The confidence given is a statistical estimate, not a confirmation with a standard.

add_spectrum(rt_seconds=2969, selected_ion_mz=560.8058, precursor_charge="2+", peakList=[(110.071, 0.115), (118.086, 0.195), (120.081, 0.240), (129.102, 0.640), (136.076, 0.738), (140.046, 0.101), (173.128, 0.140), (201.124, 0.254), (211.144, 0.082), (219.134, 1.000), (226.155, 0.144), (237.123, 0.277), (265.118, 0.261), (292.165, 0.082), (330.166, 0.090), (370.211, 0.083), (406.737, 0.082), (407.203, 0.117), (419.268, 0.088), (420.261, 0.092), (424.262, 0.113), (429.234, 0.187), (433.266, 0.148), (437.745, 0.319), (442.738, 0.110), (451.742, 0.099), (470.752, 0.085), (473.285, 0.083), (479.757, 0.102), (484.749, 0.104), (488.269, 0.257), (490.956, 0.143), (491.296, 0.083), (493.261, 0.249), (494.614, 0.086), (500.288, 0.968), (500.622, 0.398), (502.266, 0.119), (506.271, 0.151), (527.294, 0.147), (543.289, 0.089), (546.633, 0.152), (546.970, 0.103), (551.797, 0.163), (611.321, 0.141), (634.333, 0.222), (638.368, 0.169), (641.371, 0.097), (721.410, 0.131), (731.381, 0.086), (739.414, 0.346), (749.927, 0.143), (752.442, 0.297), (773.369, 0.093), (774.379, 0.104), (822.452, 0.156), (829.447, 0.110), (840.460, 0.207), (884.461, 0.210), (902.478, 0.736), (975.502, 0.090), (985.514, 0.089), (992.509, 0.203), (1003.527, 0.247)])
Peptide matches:
1) KYKAFTYTV - 0.99
Monoisotopic mass: 1119.5964 Da | Precursor mass error: +0.5 ppm | Share of listed intensity explained: 48% | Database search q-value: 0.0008 | Protein match: Gamma-adducin (ADD3, Q9UEY8) | Taxon: Homo sapiens | Precursor neutral mass: 1119.597 Da | Order taken from the database: none
Fragment matches: 219.134 y2, 136.076 Imm-Y, 902.478 b7, 739.414 b6, 237.123 internal-TY-CO, 265.118 internal-TY, 201.124 y2-H2O, 493.261 b8-H2O++, 1003.527 b8, 120.081 Imm-F, 884.461 b7-H2O, 992.509 y8, 118.086 y1, 638.368 b5, 551.797 precursor-H2O++, 721.410 b6-H2O, 502.266 b8++, 829.447 y7, 442.738 b7-H2O++, 451.742 b7++, 420.261 b3, 985.514 b8-H2O, 370.211 b6++, 473.285 b4-H2O, 491.296 b4, 292.165 b2

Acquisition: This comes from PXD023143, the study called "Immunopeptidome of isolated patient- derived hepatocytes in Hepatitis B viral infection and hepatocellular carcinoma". Derived from Homo sapiens. Sample details: extract: HLA-I bound peptides (immunoprecipitation). Protease digestion: not performed. Instrument: Orbitrap Fusion Lumos; fragmentation: HCD.